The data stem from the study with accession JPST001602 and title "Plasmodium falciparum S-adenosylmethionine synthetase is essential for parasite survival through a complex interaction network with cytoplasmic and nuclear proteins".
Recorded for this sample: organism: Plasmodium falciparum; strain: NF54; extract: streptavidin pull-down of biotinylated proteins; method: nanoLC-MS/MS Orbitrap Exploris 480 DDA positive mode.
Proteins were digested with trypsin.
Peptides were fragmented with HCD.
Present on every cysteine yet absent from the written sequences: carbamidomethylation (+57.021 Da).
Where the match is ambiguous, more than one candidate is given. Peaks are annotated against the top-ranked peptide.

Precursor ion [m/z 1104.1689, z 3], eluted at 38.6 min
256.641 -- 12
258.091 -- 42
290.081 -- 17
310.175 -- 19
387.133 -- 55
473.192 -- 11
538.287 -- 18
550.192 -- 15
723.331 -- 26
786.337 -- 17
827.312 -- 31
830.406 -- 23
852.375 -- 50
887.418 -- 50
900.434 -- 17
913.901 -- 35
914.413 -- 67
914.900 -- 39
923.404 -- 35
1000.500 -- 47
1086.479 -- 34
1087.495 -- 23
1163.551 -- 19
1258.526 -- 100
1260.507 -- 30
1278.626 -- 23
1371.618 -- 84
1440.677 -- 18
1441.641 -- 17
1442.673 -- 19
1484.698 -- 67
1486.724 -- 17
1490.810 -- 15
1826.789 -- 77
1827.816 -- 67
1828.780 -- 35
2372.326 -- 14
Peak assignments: y_2 +YK (310.18), y_4 +VE (538.29), y_6 +YE (830.41), y_7 +G (887.42), y_8 +L (1000.50), y_9 +Y (1163.55), y_11 +YN (1440.68), y_14 +PCE (1826.79), y_14(2+) (913.90), b_4 (473.19), b_6 +IH (723.33), b_7 +E (852.38), b_8 +A (923.40), b_9 +Y (1086.48), b_11 +GD (1258.53), b_12 +L (1371.62), b_13 +I (1484.70), internal PC (258.09), internal CE (290.08), internal PCE (387.13)
Best candidate: DDIEIHEAYGDLIPCEYNYLGYEVEYK
Conf.: 99%
Mods: only the fixed ones; Molecular formula: C150H212N32O51S; Mass error: +4.5 ppm; Cleavages seen: 15 of 26; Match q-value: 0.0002; Order not fixed by the main ion series: D1-E4, I5-H6, G10-D11, P14-E16, Y17-N18, Y22-E23, V24-E25, Y26-K27